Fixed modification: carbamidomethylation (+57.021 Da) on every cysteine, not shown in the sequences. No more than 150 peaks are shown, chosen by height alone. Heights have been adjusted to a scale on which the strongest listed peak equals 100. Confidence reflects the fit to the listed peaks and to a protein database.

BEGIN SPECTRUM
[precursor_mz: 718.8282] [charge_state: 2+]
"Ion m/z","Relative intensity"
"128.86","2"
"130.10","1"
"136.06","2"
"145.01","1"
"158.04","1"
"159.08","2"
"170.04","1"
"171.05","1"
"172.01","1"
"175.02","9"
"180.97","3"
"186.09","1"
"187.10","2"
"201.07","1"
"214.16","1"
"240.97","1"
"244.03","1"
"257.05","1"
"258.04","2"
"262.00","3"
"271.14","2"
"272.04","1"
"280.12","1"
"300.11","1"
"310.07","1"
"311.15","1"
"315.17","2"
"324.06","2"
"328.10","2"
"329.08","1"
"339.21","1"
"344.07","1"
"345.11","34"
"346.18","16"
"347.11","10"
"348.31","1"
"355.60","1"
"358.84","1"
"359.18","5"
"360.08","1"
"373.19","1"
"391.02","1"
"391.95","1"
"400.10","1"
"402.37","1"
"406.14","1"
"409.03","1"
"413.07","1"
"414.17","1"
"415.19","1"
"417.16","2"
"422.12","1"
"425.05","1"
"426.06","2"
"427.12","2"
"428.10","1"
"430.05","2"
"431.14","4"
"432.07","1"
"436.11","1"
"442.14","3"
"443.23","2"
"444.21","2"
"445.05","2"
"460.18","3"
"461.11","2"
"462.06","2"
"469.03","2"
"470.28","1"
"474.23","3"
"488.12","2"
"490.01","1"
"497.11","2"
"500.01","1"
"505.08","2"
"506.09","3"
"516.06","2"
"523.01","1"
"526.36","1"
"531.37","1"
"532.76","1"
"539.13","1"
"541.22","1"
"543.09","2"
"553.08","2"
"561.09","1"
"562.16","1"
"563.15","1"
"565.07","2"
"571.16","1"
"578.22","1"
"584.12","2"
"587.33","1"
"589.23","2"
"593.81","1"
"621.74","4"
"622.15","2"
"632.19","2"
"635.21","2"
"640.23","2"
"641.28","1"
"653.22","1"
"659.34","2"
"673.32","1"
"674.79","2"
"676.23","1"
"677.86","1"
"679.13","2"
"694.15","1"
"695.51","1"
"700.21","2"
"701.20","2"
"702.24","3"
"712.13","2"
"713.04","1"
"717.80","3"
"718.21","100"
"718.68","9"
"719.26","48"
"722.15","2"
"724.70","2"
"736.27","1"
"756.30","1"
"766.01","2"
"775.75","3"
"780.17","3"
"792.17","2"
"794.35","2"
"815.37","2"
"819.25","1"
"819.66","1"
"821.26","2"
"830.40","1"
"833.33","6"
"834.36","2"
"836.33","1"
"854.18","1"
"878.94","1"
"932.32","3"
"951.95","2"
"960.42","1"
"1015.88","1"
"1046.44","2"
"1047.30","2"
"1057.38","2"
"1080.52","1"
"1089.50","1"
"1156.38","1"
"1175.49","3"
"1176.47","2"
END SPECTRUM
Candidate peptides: {"NM(ox)ENVMIDDAIR": 0.99}
Mods: oxidation on M2
Error: -1.2 ppm
Intensity explained: 12%
Cleavages seen: 9 of 11
Protein match: cysteine synthase (Tery_4742, Q10VM5)
Organism: Trichodesmium erythraeum
Measured neutral mass: 1435.642 Da
What each peak is:
y1-NH3: 158.04
y1: 175.02
b2-H2O: 244.03
b2: 262.00
y2-NH3: 271.14
y3: 359.18
y3 iso1: 360.08
b3: 391.02
y4: 474.23
b4-NH3: 488.12
b4: 505.08
y5-H2O: 571.16
y5: 589.23
y6: 702.24
y7-H2O: 815.37
y7: 833.33
y7 iso1: 834.36
y8: 932.32
y9: 1046.44
y10: 1175.49
y10 iso1: 1176.47

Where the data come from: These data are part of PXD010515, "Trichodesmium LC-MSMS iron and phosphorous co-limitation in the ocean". Species of origin: Trichodesmium erythraeum IMS101. Experimental condition: strain: IMS101. Protease: trypsin. The experiment used Orbitrap Fusion as its mass spectrometer. Fragment masses are of low resolution, good to about 0.5 m/z.